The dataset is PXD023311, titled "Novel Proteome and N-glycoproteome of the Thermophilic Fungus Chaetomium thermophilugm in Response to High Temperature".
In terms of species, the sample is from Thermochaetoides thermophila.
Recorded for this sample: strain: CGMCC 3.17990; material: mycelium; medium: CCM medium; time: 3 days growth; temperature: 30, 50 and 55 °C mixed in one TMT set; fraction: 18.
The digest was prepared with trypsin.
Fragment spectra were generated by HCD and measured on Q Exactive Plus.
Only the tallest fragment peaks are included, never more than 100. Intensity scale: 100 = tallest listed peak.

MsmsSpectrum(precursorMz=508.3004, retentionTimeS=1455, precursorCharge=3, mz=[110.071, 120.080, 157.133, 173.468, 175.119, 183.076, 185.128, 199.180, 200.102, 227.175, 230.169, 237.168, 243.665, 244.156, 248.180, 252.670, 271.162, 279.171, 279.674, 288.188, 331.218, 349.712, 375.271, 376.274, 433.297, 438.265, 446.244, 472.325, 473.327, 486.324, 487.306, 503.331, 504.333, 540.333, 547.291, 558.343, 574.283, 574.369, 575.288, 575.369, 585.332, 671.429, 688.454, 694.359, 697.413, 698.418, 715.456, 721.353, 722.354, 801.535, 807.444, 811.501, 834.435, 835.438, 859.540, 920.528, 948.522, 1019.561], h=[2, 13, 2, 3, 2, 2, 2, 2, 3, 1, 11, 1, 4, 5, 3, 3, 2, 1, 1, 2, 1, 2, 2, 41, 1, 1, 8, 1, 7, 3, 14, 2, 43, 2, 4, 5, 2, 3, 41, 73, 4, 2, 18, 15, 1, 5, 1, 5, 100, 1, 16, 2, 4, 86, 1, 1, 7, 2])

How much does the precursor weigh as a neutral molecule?
The calculation (m/z − 1.00728) × 3 returns 1521.879 Da.

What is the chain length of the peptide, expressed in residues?
9 residues.

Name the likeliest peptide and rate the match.
(tmt)-TN(deam)EFLIAQK(tmt)
Confidence: 99%

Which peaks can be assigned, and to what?
F immonium at 120.080, internal-IA-CO at 157.133, internal-IA at 185.128, internal-LI-CO at 199.180, internal-AQ at 200.102, internal-LI at 227.175, whole tag at 230.169, y2-NH3 2+ at 244.156, y2 2+ at 252.670, y3-NH3 2+ at 279.674, y3 2+ at 288.188, b1 at 331.218, y1 at 376.274, b2 at 446.244, y2-H2O at 486.324, y2-NH3 at 487.306, y2 at 504.333, a3 at 547.291, y3-NH3 at 558.343, b3 at 575.288, y3 at 575.369, y4-NH3 at 671.429, y4 at 688.454, a4 at 694.359, b4 at 722.354, y5 at 801.535, a5 at 807.444, b5 at 835.438, a6 at 920.528, b6 at 948.522, b7 at 1019.561